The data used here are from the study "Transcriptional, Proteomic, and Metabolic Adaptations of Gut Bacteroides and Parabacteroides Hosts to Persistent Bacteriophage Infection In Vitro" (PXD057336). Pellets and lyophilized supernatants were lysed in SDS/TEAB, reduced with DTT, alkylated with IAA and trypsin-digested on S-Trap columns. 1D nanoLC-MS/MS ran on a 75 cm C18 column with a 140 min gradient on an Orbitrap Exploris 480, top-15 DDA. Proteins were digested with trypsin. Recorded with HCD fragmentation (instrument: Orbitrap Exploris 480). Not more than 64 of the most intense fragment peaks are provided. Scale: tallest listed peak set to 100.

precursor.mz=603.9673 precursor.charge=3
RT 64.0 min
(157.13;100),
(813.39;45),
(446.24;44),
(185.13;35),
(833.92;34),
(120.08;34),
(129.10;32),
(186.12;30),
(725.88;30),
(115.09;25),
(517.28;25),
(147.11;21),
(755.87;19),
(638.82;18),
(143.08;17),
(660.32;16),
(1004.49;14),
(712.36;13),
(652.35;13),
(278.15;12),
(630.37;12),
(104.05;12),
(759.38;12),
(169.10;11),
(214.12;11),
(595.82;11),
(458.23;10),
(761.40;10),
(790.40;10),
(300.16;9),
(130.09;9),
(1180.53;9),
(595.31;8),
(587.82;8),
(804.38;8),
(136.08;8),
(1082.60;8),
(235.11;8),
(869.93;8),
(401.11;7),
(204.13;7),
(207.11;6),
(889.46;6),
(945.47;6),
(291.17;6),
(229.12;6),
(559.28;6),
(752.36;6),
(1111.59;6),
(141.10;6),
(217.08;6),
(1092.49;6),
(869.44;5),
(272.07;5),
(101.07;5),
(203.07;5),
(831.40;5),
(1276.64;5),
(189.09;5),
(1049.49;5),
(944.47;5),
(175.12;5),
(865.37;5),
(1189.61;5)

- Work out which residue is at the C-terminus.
  K, that is, lysine.

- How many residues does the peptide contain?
  It has 17 residues.

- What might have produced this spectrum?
  ALDSFSGKDQMIAPAMK, confident, 99%

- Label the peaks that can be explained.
  m/z 101.07: immonium Q
m/z 104.05: immonium M
m/z 120.08: immonium F
m/z 129.10: y1-H2O
m/z 130.09: y1-NH3
m/z 141.10: AP-CO internal
m/z 147.11: y1
m/z 157.13: a2
m/z 169.10: AP internal
m/z 185.13: b2
m/z 186.12: GK internal
m/z 203.07: DS internal
m/z 207.11: SF-CO internal
m/z 229.12: LD internal
m/z 235.11: SF internal
m/z 278.15: y2
m/z 300.16: b3
m/z 446.24: y4
m/z 517.28: y5
m/z 595.31: y11(2+)
m/z 630.37: y6
m/z 638.82: y12(2+)
m/z 712.36: y13(2+)
m/z 755.87: y14(2+)
m/z 761.40: y7
m/z 804.38: y15-H2O(2+)
m/z 813.39: y15(2+)
m/z 869.93: y16(2+)
m/z 889.46: y8
m/z 1004.49: y9
m/z 1049.49: b10
m/z 1180.53: b11
m/z 1189.61: y11
m/z 1276.64: y12

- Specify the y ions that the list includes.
  y1, y2, y4, y5, y6, y7, y8, y9, y11, y12, y13, y14, y15 and y16.